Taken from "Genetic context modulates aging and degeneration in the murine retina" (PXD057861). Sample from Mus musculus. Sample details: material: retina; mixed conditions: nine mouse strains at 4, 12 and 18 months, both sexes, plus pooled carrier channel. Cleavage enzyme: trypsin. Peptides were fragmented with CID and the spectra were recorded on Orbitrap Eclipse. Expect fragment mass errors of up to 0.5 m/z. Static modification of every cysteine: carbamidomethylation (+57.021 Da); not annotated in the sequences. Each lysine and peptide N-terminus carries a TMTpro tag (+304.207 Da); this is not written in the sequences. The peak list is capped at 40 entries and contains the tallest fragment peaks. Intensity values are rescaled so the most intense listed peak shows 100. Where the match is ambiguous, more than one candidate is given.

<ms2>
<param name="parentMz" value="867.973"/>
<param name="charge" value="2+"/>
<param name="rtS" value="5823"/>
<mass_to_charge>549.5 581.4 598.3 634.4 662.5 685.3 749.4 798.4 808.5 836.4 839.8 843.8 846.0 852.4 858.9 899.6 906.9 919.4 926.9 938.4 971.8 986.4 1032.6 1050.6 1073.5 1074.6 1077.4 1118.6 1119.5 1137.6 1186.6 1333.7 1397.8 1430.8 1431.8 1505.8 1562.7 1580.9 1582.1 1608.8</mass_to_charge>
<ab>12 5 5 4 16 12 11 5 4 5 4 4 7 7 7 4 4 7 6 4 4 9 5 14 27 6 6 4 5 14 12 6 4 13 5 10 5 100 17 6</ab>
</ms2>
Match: PFLSSTISPYYR (prob. 99%)
Mods: only the fixed ones
Monoisotopic mass: 1733.9313 Da
Share of listed intensity explained: 48%
Protein: Alpha-crystallin A chain (Cryaa, P24622)
Position in protein: 38-49
Measured neutral mass: 1733.931 Da
Specificity: one end was not made by the enzyme
Order taken from the database: P9-Y10, Y11-R12
Assigned peaks: 549.5 (b2); 581.4 (y4-NH3); 598.3 (y4); 634.4 (a3); 662.5 (b3); 685.3 (y5); 749.4 (b4); 798.4 (y6); 808.5 (a5); 836.4 (b5); 858.9 (parent-H2O++); 899.6 (y7); 919.4 (b6-H2O); 986.4 (y8); 1032.6 (b7-H2O); 1050.6 (b7); 1073.5 (y9); 1074.6 (y9 isotope); 1137.6 (b8); 1186.6 (y10); 1333.7 (y11); 1397.8 (b10)